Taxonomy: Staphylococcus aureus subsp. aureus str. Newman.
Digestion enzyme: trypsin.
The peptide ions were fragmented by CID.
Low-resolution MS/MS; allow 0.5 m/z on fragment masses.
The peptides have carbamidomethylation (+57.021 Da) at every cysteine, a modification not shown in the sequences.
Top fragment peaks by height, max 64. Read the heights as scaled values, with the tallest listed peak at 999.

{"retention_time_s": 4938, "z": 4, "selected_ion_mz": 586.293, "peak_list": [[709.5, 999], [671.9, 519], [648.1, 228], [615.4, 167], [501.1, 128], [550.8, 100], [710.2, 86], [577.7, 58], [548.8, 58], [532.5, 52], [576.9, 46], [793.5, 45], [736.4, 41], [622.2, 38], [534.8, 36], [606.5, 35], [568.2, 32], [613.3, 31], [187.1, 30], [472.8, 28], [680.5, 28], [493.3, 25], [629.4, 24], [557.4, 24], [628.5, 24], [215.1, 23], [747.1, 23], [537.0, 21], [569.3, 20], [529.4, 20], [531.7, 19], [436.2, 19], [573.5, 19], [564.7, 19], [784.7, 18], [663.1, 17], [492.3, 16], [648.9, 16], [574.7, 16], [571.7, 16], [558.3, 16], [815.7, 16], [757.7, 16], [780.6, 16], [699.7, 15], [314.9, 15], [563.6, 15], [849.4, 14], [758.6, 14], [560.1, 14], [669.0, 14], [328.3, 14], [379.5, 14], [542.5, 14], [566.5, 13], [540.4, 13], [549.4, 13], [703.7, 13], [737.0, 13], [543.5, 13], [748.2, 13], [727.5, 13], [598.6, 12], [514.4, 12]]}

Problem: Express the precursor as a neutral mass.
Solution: 2341.143 Da, obtained as 4 × (m/z − 1.00728).

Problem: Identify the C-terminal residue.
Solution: Residue: asparagine (N).

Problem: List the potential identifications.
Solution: FRPINENELEVGAFKDVNHN
P(correct): 0.99

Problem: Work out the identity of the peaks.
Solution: y12 2+ 671.9; y11 2+ 615.4; b8 2+ or y9 2+ 501.1; y10 2+ 550.8; y14 2+ 793.5; y13 2+ 736.4; y8 2+ 472.8; b9 2+ 557.4; b5 628.5

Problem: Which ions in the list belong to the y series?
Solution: y8, y10, y11, y12, y13 and y14.